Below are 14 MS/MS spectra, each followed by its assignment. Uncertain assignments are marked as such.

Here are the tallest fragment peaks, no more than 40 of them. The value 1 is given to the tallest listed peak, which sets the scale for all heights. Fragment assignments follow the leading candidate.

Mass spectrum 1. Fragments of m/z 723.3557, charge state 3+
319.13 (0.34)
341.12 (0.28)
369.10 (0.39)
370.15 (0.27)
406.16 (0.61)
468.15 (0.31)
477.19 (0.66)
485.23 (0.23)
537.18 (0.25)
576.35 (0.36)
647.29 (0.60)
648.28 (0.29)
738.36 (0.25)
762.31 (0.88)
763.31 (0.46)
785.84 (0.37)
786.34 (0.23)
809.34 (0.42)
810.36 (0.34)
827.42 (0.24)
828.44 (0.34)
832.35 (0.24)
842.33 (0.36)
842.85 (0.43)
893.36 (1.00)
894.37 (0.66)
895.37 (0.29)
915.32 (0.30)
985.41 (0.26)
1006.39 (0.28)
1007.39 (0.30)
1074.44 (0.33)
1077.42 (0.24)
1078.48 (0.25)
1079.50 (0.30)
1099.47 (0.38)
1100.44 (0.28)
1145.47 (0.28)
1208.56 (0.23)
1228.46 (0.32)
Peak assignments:
ion	m/z
y3	319.13
b4-NH3	369.10
y4	406.16
b5-NH3	468.15
y5	477.19
b5	485.23
b11-H2O++	537.18
y6	576.35
y7	647.29
y7 M+1	648.28
b8-H2O	738.36
y8	762.31
y8 M+1	763.31
y16++	785.84
b9-H2O	809.34
b9	827.42
y17++	842.85
y9	893.36
y9 M+1	894.37
y20++	985.41
y10	1006.39
y11	1077.42
b12-NH3	1145.47
y12	1228.46
Sequence: QADAVLSAALEAIMDAVASGDK with a sodium ion in place of a proton (+21.982 Da) (unlocalised) - high, 90%

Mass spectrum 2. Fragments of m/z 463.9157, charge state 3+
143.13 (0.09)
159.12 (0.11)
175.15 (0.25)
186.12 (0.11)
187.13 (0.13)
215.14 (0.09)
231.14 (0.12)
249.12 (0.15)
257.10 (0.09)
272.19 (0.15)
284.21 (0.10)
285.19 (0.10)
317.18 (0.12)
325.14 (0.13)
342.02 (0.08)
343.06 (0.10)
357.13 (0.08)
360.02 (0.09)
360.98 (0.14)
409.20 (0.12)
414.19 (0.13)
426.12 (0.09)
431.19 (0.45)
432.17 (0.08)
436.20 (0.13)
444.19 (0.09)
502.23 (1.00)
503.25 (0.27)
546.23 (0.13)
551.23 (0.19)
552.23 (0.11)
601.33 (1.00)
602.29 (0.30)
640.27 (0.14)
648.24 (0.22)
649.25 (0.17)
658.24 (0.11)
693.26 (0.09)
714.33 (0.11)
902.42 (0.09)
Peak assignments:
ion	m/z
y3++	159.12
y1	175.15
a2	187.13
b2	215.14
b3-H2O	284.21
y3	317.18
y4-NH3	414.19
y4	431.19
y4 M+1	432.17
y5	502.23
y5 M+1	503.25
y6	601.33
y6 M+1	602.29
b7-H2O	658.24
y7	714.33
y9	902.42
Sequence: ITSN[+0.9840]ASTIVANAAR - high, 90%

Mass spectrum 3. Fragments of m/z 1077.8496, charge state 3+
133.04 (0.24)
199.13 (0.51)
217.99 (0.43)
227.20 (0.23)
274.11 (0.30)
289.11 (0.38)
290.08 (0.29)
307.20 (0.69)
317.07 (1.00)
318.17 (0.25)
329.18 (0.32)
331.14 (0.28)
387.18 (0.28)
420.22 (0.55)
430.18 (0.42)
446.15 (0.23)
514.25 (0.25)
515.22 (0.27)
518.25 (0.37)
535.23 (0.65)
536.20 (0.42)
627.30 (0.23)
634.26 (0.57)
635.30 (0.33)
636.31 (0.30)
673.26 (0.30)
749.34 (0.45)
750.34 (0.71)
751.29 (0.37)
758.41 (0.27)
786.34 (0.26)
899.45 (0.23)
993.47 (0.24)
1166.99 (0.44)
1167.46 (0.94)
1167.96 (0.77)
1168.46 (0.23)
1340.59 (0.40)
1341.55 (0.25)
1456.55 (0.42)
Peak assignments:
ion	m/z
a2	199.13
b2	227.20
y2-H2O	289.11
y2	307.20
b3	387.18
y3	420.22
a5	515.22
y4	535.23
y5	634.26
y6	749.34
a8 or b15-H2O++	758.41
b8	786.34
b9 or y16++	899.45
y21++	1167.46
y12	1340.59
y12 M+1	1341.55
Sequence: LIC[+57.0215]GVEGGIPGFSFVDKN[+0.9840]GNYSGIDVDIC[+57.0215]K - moderate, 65%; else LIC[+57.0215]GVEGGIPGFSFVDKNGN[+0.9840]YSGIDVDIC[+57.0215]K - very low, 10%
Too few site-determining ions to place the modification firmly.

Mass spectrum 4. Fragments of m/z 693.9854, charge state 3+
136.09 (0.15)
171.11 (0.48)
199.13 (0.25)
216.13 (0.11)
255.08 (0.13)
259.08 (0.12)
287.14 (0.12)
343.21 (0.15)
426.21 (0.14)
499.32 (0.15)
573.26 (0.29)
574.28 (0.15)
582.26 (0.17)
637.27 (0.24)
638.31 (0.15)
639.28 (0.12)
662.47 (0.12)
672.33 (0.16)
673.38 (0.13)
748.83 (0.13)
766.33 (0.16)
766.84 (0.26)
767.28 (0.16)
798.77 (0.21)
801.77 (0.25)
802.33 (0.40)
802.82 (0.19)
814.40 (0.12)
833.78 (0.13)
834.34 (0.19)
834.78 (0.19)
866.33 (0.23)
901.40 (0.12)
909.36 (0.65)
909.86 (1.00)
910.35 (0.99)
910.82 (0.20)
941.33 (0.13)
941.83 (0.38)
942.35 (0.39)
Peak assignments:
ion	m/z
imm. Y	136.09
a2	171.11
b2	199.13
y2-NH3	255.08
y3	343.21
y5	637.27
y14++	798.77
y15++	834.34
y17++	941.83
Sequence: VVSQATGDGTYNEVFM[+15.9949]APR with a sodium ion in place of a proton (+21.982 Da); the site is not settled - low, 40%

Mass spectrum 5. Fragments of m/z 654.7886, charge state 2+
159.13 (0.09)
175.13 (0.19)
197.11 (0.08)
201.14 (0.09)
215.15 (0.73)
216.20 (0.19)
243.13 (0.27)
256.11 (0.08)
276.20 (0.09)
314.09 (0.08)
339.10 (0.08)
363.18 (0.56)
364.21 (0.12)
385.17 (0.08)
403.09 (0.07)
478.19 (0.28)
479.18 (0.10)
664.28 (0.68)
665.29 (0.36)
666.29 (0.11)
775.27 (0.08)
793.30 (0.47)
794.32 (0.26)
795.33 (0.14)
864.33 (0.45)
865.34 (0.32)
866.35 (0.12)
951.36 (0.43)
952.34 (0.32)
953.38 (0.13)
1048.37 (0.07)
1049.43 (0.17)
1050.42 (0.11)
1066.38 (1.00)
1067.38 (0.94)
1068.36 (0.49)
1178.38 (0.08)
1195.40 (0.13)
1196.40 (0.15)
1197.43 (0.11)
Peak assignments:
ion	m/z
imm. W	159.13
y1	175.13
a2	215.15
b2	243.13
y2	276.20
y3	363.18
y3 M+1	364.21
y4	478.19
y4 M+1	479.18
y5	664.28
y5 M+1	665.29
y6-H2O	775.27
y6	793.30
y6 M+1	794.32
y7	864.33
y7 M+1	865.34
y8	951.36
y8 M+1	952.34
y9-H2O	1048.37
y9-NH3	1049.43
y9-NH3 M+1	1050.42
y9	1066.38
y10-NH3	1178.38
y10	1195.40
Sequence: LEN[+0.9840]SAEWDSTR - high, 90%

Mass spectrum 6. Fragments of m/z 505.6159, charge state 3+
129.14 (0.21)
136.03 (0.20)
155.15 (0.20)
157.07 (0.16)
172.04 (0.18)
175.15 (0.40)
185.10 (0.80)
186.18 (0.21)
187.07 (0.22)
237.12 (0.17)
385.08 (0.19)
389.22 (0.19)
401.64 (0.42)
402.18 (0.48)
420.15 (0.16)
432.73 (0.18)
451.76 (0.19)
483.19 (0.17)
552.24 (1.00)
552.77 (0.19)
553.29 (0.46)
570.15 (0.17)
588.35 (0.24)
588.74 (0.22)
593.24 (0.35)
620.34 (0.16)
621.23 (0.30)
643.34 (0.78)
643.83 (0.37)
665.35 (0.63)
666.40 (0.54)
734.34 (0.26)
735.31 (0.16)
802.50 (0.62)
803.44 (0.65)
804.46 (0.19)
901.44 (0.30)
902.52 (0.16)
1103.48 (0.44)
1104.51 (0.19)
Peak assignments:
ion	m/z
imm. Y	136.03
y1-H2O	157.07
y1	175.15
a2	185.10
y3	389.22
y6++	402.18
y7++	451.76
y4	552.24
y9++	552.77
b11++	620.34
y5	665.35
y6	802.50
y7	901.44
y7 M+1	902.52
y9	1103.48
y9 M+1	1104.51
Sequence: VIQASDVHIYLTR - very high, 99%

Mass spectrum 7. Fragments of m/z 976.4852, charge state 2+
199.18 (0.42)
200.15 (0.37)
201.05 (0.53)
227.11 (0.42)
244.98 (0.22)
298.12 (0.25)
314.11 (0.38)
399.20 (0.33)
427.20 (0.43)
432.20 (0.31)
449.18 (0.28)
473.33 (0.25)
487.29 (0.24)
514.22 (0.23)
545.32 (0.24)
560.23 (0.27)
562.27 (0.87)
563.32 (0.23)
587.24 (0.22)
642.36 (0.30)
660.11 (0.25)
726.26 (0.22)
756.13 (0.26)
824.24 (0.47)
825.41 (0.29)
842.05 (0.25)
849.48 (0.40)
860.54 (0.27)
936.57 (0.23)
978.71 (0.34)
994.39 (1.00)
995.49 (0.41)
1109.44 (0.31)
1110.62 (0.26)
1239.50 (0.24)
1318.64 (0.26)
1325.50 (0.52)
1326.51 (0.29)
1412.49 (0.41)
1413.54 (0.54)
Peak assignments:
ion	m/z
a2	199.18
b2	227.11
b3	298.12
a4	399.20
b4	427.20
y5	562.27
y5 M+1	563.32
y7	824.24
y9	994.39
y9 M+1	995.49
y10	1109.44
y10 M+1	1110.62
y12	1325.50
y12 M+1	1326.51
y13	1412.49
Sequence: LLAELSSEN[+0.9840]GIFDASTQR - high, 90%

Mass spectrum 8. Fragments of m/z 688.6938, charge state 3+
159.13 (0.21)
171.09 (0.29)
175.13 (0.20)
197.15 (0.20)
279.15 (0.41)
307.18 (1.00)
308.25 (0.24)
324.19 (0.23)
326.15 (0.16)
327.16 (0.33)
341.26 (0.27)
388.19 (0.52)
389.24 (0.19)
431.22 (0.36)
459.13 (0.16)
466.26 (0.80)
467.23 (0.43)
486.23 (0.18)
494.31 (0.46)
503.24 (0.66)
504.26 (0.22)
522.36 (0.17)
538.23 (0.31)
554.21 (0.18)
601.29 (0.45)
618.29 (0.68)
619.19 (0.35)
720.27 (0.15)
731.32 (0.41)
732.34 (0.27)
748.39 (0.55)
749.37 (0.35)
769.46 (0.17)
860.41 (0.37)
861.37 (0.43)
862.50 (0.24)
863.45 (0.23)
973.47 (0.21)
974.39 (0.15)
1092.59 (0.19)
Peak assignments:
ion	m/z
y1	175.13
y3	388.19
y3 M+1	389.24
y4-NH3	486.23
y4	503.24
y4 M+1	504.26
b4	538.23
y5	618.29
y5 M+1	619.19
y6	731.32
b6	748.39
b6 M+1	749.37
y7	860.41
b7	861.37
b7 M+1	862.50
y8	973.47
y8 M+1	974.39
Sequence: KFDFPIITEIEIDN[+0.9840]NVR - moderate, 80%; else KFDFPIITEIEIDNN[+0.9840]VR - very low, 15%
Too few site-determining ions to place the modification firmly.

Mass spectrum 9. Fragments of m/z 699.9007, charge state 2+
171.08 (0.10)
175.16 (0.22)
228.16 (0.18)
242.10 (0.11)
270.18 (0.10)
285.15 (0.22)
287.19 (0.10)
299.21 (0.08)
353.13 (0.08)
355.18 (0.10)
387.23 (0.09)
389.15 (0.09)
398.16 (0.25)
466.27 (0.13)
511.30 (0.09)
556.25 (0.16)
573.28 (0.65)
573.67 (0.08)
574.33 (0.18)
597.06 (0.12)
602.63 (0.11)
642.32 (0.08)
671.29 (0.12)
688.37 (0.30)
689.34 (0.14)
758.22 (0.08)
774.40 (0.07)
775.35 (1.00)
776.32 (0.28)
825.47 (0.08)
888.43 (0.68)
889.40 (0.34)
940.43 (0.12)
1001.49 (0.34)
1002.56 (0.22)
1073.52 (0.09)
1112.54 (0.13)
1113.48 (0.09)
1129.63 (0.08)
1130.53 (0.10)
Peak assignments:
ion	m/z
b2	171.08
y1	175.16
a3	242.10
b3	270.18
y3	387.23
b4	398.16
b5	511.30
y5-NH3 or y10-H2O++	556.25
y5	573.28
y6-NH3	671.29
y6	688.37
y6 M+1	689.34
y7-NH3	758.22
y7	775.35
y7 M+1	776.32
y8	888.43
y8 M+1	889.40
y9	1001.49
y9 M+1	1002.56
y10-NH3	1112.54
y10-NH3 M+1	1113.48
y10	1129.63
Sequence: IGVQLISN[+0.9840]GEIVR - high, 95%

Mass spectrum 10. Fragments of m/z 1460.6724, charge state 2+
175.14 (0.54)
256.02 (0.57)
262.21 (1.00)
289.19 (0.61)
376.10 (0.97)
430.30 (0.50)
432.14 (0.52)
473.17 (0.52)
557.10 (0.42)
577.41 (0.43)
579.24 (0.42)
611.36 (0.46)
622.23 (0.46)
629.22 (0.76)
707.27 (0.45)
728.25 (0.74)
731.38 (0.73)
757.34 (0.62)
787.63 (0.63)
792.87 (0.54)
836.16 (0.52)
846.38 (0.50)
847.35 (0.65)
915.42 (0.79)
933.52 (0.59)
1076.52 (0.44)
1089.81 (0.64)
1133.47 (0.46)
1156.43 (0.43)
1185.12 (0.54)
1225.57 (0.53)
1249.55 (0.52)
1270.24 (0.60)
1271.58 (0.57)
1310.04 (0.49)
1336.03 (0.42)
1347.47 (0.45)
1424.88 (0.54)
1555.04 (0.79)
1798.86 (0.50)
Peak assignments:
ion	m/z
b2	262.21
y3	289.19
b3	376.10
y7	731.38
y8	846.38
y9	933.52
y11	1133.47
y14	1424.88
y18	1798.86
Sequence: NFNVTDNGDGSGGFLGSFSLSDDEVVAAK at M+1 - high, 90%

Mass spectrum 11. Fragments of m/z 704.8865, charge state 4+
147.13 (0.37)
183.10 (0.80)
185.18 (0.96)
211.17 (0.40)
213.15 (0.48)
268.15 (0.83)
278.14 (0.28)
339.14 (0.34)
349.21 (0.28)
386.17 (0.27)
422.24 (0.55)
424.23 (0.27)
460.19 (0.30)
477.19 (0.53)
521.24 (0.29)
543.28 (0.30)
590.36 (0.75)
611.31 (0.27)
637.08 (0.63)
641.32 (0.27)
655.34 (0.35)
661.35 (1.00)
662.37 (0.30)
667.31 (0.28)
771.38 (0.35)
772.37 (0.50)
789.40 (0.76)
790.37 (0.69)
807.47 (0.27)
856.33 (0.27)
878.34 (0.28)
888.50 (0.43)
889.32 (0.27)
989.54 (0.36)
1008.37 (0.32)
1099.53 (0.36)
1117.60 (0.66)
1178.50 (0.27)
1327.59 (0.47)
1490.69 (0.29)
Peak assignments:
ion	m/z
y1	147.13
a2	185.18
b2	213.15
y2	278.14
y3	349.21
y4-NH3	460.19
y4	477.19
y5	590.36
y6	661.35
y6 M+1	662.37
b12++	667.31
y7-H2O	771.38
y7-NH3	772.37
y7	789.40
b8	856.33
y8	888.50
y8 M+1	889.32
y9	989.54
y11	1117.60
y13	1327.59
Sequence: VLN[+0.9840]GLKETYNSLGVPIGATVQAIQAMK - high, 85%

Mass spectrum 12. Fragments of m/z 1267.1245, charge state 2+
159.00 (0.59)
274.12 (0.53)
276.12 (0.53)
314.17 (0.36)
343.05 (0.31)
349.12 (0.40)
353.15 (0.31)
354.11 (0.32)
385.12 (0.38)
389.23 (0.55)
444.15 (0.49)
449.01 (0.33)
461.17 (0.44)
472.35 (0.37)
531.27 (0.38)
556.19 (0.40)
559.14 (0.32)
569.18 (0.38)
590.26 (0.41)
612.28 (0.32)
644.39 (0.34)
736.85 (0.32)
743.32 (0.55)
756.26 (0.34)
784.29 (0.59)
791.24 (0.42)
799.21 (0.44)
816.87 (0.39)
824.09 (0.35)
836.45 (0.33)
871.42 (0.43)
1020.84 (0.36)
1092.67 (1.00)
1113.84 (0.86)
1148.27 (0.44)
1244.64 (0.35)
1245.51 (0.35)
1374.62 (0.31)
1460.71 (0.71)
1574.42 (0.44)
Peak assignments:
ion	m/z
imm. W	159.00
y2 or b3	276.12
y3	389.23
b4-H2O	444.15
y5	531.27
b5	590.26
y6	644.39
y7	743.32
y8	871.42
y12	1244.64
y14	1460.71
Sequence: TSSWQN[+0.9840]GPTISETNSAQVLAALEK - high, 85%

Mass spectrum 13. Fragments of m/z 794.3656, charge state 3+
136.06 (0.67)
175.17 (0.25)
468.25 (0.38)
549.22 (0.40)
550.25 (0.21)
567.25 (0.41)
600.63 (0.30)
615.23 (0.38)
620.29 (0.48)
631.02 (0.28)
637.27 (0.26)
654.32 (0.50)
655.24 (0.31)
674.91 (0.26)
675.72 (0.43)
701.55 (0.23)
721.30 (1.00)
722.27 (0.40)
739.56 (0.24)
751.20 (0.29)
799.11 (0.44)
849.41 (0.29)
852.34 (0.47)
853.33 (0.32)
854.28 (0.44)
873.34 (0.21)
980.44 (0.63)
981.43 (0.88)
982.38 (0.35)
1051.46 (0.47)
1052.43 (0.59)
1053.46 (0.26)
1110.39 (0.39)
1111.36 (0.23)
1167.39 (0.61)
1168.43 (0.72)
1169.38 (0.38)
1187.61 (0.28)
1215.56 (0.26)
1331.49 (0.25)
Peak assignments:
ion	m/z
imm. Y	136.06
y1	175.17
b4	468.25
y4	549.22
b5	567.25
y5	620.29
b6-NH3	637.27
b6	654.32
y12++	701.55
y6	721.30
y6 M+1	722.27
y7	852.34
y7 M+1	853.33
b10	980.44
y8	981.43
y8 M+1	982.38
b11	1051.46
y9	1110.39
y9 M+1	1111.36
y10	1167.39
Sequence: RPDVVSPGGN[+0.9840]AYGEEMTATC[+57.0215]LR - high, 90%

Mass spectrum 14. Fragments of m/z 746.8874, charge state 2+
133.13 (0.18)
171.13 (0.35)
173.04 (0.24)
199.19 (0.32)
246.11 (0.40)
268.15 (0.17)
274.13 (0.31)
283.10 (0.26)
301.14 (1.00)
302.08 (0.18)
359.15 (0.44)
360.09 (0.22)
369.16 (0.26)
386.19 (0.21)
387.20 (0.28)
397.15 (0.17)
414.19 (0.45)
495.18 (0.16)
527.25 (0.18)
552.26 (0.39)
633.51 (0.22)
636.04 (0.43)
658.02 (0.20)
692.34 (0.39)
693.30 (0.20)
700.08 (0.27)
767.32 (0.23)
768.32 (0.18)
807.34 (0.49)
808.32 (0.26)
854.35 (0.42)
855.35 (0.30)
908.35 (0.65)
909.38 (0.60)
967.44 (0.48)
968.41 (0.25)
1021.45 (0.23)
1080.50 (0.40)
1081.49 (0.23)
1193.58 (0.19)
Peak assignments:
ion	m/z
a2	171.13
b2	199.19
y2	246.11
b3	359.15
y7	692.34
y7 M+1	693.30
y8	807.34
y8 M+1	808.32
y9	908.35
y10	1021.45
Sequence: VVC[+57.0215]LLTN[+0.9840]SSGNTVK - moderate, 80%; else VVC[+57.0215]LLTNSSGN[+0.9840]TVK - very low, 15%
Too few site-determining ions to place the modification firmly.

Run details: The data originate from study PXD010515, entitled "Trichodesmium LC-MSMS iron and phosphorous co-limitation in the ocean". Sample origin: Trichodesmium erythraeum IMS101. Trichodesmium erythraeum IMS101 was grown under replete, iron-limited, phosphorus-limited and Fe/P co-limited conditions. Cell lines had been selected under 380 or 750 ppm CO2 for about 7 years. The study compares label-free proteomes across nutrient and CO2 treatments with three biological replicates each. Sample details: strain: IMS101. Protease for the digest: trypsin. The spectra were recorded on Orbitrap Fusion. Fragment masses are of low resolution, good to about 0.5 m/z.